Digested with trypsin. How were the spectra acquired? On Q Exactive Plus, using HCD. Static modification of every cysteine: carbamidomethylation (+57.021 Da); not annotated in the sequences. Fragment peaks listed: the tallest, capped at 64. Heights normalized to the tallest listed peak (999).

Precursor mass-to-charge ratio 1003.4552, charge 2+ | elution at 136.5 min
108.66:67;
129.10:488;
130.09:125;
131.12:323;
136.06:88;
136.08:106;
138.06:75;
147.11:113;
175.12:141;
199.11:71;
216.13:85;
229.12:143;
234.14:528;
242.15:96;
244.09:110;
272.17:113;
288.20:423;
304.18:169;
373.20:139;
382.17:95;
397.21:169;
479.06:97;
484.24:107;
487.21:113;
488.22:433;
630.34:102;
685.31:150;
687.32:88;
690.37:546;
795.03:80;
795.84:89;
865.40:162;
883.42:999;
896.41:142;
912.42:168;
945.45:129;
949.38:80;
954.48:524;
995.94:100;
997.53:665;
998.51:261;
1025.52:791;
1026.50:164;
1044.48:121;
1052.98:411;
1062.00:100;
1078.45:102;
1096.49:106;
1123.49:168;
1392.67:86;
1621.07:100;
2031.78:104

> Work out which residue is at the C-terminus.
K (lysine).

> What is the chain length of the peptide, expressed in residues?
Length: 18 residues.

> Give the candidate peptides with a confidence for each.
RFS(ph)DQAGPAIPTSNSYSK (prob. 99%)

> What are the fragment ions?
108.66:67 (?);
129.10:488 (y1-18);
130.09:125 (y1-17);
131.12:323 (?);
136.06:88 (?);
136.08:106 (immonium Y);
138.06:75 (?);
147.11:113 (y1);
175.12:141 (?);
199.11:71 (internal PT);
216.13:85 (y2-18);
229.12:143 (?);
234.14:528 (y2);
242.15:96 (?);
244.09:110 (internal DQ);
272.17:113 (?);
288.20:423 (?);
304.18:169 (b2);
373.20:139 (b3-98);
382.17:95 (?);
397.21:169 (y3);
479.06:97 (?);
484.24:107 (y4);
487.21:113 (internal PTSNS);
488.22:433 (b4-98);
630.34:102 (?);
685.31:150 (y6);
687.32:88 (b6-98);
690.37:546 (?);
795.03:80 (?);
795.84:89 (?);
865.40:162 (y8-18);
883.42:999 (y8);
896.41:142 (?);
912.42:168 (b9-98);
945.45:129 (?);
949.38:80 (?);
954.48:524 (?);
995.94:100 (?);
997.53:665 (?);
998.51:261 (?);
1025.52:791 (b10-98);
1026.50:164 (?);
1044.48:121 (?);
1052.98:411 (?);
1062.00:100 (?);
1078.45:102 (?);
1096.49:106 (?);
1123.49:168 (b10);
1392.67:86 (?);
1621.07:100 (?);
2031.78:104 (?)

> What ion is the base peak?
The ion y8 accounts for m/z 883.42: the last 8 residues (PTSNSYSK), charge 1+.

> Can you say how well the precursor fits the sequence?
Referenced to the computed m/z of 1003.4544, the error is +0.8 ppm.